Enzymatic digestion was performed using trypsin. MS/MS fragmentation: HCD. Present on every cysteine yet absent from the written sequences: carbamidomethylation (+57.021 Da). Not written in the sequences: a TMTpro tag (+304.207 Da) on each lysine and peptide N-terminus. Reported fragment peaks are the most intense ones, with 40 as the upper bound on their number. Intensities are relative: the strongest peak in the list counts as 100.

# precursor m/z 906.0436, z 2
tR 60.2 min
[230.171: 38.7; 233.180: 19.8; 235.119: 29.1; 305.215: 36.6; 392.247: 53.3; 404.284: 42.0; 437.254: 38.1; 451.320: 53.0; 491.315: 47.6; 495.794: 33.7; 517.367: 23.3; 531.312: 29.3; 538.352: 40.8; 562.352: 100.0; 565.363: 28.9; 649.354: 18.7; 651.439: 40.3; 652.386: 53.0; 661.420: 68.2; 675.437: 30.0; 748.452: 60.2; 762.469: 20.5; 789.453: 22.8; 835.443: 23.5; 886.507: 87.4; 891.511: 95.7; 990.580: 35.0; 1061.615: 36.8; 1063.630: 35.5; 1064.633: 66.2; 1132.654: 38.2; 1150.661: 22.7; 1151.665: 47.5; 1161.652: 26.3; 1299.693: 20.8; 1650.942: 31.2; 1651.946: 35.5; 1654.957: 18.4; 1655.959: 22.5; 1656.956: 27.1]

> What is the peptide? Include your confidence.
1) SVAVSPSLDLSK, probability 0.99

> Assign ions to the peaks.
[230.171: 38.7 ?; 233.180: 19.8 ?; 235.119: 29.1 ?; 305.215: 36.6 tag ion; 392.247: 53.3 b_1; 404.284: 42.0 ?; 437.254: 38.1 ?; 451.320: 53.0 y_1; 491.315: 47.6 b_2; 495.794: 33.7 ?; 517.367: 23.3 ?; 531.312: 29.3 ?; 538.352: 40.8 y_2; 562.352: 100.0 b_3; 565.363: 28.9 ?; 649.354: 18.7 ?; 651.439: 40.3 y_3; 652.386: 53.0 ?; 661.420: 68.2 b_4; 675.437: 30.0 ?; 748.452: 60.2 b_5; 762.469: 20.5 ?; 789.453: 22.8 ?; 835.443: 23.5 ?; 886.507: 87.4 ?; 891.511: 95.7 ?; 990.580: 35.0 ?; 1061.615: 36.8 ?; 1063.630: 35.5 y_7; 1064.633: 66.2 ?; 1132.654: 38.2 y_8-H2O; 1150.661: 22.7 y_8; 1151.665: 47.5 ?; 1161.652: 26.3 ?; 1299.693: 20.8 ?; 1650.942: 31.2 ?; 1651.946: 35.5 ?; 1654.957: 18.4 ?; 1655.959: 22.5 ?; 1656.956: 27.1 ?]

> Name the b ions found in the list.
b1, b2, b3, b4 and b5.